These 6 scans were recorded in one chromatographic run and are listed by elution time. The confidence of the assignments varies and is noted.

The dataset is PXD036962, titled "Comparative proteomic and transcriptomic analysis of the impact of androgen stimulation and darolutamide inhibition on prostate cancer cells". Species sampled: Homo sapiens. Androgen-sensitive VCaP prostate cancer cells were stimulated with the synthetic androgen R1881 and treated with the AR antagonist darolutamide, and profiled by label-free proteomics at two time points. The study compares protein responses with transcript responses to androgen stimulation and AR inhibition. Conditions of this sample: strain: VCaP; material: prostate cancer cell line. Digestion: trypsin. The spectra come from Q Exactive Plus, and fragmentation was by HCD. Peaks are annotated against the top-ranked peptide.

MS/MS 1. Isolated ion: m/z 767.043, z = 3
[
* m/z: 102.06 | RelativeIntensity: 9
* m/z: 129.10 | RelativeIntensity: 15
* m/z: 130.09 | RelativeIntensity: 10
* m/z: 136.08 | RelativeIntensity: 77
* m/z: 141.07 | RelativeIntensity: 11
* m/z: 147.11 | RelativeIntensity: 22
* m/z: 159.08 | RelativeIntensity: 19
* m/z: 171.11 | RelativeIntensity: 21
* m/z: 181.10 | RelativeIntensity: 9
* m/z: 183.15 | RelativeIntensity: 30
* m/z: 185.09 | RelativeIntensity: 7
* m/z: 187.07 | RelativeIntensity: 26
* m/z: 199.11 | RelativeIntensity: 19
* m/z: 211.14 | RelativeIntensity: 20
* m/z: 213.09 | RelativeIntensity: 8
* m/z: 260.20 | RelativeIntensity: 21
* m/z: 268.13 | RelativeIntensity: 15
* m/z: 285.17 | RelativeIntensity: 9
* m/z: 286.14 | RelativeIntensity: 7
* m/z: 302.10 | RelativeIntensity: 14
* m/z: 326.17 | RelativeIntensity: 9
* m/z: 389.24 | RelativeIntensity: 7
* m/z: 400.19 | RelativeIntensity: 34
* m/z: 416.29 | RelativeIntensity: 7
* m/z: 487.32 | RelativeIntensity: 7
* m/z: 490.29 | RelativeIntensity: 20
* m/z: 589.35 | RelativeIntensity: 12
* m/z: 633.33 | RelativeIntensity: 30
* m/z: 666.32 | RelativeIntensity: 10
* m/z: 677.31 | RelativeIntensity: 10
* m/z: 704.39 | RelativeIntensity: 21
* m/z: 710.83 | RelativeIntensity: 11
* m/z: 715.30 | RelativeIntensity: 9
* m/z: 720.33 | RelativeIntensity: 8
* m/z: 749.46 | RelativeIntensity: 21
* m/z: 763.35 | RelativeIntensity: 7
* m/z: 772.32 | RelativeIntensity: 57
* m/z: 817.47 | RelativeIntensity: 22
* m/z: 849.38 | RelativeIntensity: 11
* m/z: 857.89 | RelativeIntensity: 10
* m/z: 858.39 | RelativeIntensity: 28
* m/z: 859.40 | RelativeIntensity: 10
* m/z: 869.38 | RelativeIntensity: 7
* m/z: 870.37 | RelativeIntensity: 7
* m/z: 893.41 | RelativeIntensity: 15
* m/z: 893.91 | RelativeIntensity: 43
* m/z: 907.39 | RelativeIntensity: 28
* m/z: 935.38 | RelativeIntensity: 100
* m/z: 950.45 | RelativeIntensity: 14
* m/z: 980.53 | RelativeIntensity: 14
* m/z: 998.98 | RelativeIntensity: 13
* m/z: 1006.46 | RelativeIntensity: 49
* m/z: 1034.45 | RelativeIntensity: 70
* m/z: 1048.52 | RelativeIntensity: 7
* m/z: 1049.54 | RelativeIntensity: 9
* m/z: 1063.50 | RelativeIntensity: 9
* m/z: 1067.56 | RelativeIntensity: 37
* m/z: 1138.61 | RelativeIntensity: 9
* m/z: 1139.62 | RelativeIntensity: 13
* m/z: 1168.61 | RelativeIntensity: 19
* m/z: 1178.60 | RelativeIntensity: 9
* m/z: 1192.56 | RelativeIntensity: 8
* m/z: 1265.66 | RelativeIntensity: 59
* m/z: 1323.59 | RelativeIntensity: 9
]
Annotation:
ion	m/z
y1	147.11
y3	389.24
y4	490.29
y5	589.35
y6	704.39
y7	817.47
y8	980.53
y9	1067.56
y10	1168.61
y11	1265.66
y11(2+)	633.33
b2	285.17
b3	400.19
b6	715.30
b7	772.32
b8	935.38
b9	1034.45
y1-18	129.10
y1-17	130.09
y9-18	1049.54
y18-18(2+)	998.98
y19-17(2+)	1063.50
a8	907.39
a9	1006.46
internal GE-28	159.08
internal PT-28	171.11
internal PT-18	181.10
internal GE	187.07
internal PT	199.11
internal PTS-18	268.13
internal PTS	286.14
internal N(deam)GE	302.10
internal PTSYID	677.31
E immonium	102.06
Y immonium	136.08
Interpretation: RQN(deam)GEEGYVPTSYIDVTLEK
Confidence in the match: strong, 95%
Calculated mass: 2298.1016 Da

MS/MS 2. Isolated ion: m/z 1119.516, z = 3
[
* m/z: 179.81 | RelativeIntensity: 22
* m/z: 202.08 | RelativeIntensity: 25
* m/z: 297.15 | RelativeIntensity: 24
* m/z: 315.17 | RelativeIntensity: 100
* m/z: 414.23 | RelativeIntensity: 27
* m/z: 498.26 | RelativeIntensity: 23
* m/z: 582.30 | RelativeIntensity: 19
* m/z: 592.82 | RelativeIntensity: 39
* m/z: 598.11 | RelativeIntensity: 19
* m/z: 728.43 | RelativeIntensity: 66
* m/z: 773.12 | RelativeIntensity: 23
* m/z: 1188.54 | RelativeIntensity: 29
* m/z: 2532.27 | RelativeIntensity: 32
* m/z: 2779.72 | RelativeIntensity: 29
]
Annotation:
ion	m/z
y7	728.43
b2	202.08
b3	315.17
b4	414.23
b3-18	297.15
Interpretation: NSLVSENEM(ox)MNEKLDQLDGSFDDPNTVVAK at M+1
Confidence in the match: very weak, 30%
Also possible: NSLVSENEMM(ox)NEKLDQLDGSFDDPNTVVAK at M+1 - very weak, 30%

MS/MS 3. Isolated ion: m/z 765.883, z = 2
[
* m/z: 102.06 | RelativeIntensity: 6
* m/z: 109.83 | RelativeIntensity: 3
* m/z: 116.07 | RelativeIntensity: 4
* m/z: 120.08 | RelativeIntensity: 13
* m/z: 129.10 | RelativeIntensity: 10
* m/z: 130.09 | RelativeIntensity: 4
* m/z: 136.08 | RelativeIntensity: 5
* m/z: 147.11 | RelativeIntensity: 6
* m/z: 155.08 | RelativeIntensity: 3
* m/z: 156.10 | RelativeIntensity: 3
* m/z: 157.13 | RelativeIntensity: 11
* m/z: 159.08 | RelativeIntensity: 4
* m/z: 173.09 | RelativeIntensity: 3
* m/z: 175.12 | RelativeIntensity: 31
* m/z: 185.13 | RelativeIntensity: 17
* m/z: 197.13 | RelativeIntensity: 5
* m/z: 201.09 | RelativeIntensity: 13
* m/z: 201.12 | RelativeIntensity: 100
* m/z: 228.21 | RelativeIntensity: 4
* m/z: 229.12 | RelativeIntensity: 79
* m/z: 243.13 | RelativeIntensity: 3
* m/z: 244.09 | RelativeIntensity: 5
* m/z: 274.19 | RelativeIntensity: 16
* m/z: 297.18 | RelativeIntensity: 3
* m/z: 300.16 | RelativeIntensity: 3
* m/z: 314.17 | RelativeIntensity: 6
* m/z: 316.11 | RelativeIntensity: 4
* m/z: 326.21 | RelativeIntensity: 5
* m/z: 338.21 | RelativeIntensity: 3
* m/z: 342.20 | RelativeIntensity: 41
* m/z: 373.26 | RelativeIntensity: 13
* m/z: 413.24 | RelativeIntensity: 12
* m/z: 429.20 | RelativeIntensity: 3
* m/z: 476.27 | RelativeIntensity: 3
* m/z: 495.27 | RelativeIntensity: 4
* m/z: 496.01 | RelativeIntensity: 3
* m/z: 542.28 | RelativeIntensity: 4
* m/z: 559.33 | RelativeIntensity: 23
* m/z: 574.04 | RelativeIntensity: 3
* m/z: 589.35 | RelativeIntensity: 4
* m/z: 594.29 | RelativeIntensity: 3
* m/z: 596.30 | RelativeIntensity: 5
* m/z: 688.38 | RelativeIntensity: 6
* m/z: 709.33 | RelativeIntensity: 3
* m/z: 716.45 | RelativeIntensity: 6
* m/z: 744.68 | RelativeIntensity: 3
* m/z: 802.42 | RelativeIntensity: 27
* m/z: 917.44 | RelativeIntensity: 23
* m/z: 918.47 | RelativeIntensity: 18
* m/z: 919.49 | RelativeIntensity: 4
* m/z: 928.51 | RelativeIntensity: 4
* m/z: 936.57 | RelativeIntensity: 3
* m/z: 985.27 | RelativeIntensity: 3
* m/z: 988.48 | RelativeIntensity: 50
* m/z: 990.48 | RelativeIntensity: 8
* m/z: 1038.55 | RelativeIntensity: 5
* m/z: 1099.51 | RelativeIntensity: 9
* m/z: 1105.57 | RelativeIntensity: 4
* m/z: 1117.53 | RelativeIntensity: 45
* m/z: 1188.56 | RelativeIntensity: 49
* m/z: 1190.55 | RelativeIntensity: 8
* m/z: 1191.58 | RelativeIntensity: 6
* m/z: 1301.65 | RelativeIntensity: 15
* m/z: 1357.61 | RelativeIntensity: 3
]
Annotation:
ion	m/z
y1	175.12
y2	274.19
y3	373.26
y4	559.33
y5	688.38
y6	802.42
y7	917.44
y8	988.48
y9	1117.53
y10	1188.56
y11	1301.65
b2	229.12
b3	342.20
b4	413.24
b5	542.28
y9-18	1099.51
a2	201.12
internal LA-28	157.13
internal AE-28	173.09
internal LA	185.13
internal AE	201.09
internal NE	244.09
internal LAE	314.17
internal EAD	316.11
E immonium	102.06
Interpretation: DILAEADNEWVVR at M+1
Confidence in the match: very strong, 99%
Calculated mass: 1528.7522 Da

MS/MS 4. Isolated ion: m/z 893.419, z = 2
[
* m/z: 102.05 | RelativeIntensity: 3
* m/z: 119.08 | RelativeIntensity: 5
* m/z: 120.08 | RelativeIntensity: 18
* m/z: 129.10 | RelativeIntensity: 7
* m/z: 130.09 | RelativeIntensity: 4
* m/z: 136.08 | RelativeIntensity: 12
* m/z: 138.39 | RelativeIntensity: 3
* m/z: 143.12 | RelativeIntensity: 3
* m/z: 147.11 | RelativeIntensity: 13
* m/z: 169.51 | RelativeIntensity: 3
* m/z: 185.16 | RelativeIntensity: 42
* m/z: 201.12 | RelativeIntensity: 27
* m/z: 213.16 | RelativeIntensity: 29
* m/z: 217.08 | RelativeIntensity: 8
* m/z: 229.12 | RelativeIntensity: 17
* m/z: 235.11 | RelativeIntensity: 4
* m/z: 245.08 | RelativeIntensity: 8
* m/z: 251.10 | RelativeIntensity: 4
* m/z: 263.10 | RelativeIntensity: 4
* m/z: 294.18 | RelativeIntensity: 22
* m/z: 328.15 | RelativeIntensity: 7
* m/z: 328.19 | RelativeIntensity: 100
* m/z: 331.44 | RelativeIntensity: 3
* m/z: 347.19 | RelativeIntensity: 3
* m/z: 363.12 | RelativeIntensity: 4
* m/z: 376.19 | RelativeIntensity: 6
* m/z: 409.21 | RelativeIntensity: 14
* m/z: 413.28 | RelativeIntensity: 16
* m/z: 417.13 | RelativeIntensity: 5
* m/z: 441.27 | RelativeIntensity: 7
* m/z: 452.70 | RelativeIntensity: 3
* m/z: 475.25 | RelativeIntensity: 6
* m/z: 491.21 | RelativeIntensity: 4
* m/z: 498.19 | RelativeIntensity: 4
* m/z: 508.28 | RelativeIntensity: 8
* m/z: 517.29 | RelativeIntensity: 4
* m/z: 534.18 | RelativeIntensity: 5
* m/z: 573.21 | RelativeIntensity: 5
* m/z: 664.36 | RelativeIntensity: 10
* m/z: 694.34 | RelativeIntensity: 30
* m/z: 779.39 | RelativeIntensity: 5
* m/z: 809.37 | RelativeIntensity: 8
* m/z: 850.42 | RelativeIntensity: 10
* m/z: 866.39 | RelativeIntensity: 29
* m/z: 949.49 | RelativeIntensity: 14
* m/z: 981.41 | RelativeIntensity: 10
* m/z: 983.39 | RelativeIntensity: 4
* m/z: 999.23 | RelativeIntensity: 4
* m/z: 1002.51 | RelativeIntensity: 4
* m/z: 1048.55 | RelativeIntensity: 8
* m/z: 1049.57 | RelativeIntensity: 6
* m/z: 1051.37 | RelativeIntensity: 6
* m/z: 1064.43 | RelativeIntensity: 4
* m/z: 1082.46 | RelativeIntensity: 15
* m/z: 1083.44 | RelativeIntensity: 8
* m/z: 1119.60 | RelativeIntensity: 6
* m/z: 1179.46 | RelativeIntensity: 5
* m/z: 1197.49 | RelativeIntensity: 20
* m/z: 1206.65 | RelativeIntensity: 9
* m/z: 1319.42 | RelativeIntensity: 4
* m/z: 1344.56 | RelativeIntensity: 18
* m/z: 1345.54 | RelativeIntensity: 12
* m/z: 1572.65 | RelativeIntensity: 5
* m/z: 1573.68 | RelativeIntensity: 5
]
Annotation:
ion	m/z
y1	147.11
y3	347.19
y5	517.29
y6	664.36
y7	779.39
y8	850.42
y9	949.49
y9(2+)	475.25
y10	1048.55
y11	1119.60
y12	1206.65
b2	245.08
b4	417.13
y1-18	129.10
y1-17	130.09
a2	217.08
E immonium	102.05
F immonium	120.08
Y immonium	136.08
Interpretation: DEN(deam)GYSAVVADFGLAEK
Confidence in the match: strong, 85%
Also possible: DENGYSAVVADFGLAEK at M+1 - very weak, 5%
Calculated mass: 1784.8105 Da

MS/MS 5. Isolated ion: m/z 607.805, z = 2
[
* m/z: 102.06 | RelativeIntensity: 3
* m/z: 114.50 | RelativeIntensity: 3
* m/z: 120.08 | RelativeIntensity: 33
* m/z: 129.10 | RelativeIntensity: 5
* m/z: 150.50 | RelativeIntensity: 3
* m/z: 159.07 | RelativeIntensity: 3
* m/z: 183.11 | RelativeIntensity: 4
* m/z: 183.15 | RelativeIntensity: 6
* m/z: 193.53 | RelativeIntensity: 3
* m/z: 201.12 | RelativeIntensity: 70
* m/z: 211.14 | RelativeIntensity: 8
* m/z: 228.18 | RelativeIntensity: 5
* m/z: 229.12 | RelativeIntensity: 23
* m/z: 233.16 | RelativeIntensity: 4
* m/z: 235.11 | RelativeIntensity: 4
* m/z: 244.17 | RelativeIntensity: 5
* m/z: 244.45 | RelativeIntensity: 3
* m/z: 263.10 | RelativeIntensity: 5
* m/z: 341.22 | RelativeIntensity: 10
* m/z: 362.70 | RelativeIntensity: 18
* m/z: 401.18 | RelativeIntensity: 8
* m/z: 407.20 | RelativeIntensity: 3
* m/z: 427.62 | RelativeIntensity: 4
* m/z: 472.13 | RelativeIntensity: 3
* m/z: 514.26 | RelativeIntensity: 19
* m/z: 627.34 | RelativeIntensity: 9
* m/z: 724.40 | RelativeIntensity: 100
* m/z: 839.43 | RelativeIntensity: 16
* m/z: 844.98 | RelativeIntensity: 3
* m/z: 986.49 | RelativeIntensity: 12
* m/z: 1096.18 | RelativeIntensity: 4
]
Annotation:
ion	m/z
y3	401.18
y4	514.26
y5	627.34
y6	724.40
y6(2+)	362.70
y7	839.43
y8	986.49
b2	229.12
a2	201.12
internal PI-28	183.15
internal PI	211.14
internal FD-28	235.11
internal FD	263.10
E immonium	102.06
F immonium	120.08
Interpretation: DLFDPIIED(-h2o)R
Confidence in the match: moderate, 65%
Also possible: DLFDPIIE(-h2o)DR - very weak, 25%

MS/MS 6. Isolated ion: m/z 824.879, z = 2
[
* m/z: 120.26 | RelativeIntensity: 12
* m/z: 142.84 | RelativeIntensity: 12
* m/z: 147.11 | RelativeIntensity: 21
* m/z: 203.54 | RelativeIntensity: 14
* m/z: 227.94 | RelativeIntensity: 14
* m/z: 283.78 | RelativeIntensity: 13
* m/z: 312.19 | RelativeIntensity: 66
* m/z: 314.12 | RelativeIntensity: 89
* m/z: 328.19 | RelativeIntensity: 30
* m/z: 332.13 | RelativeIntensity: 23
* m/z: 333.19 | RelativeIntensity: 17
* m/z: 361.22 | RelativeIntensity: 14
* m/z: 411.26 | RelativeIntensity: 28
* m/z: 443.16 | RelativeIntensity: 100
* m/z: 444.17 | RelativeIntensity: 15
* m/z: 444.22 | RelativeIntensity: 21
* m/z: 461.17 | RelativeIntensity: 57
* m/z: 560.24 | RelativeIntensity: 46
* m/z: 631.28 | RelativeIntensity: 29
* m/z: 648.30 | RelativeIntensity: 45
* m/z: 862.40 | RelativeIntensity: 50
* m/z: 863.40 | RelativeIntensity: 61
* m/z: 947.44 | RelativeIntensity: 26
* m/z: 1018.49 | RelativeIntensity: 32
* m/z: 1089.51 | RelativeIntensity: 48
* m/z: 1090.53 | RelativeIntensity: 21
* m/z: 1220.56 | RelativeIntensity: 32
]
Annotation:
ion	m/z
y1	147.11
y2	333.19
y5	648.30
y8	947.44
y9	1018.49
y10	1089.51
b3	332.13
b4	461.17
b5	560.24
b6	631.28
y3-18	444.22
b3-18	314.12
b4-18	443.16
Interpretation: (fo)-MATEVAADALGEEWK
Confidence in the match: strong, 90%
Calculated mass: 1647.7450 Da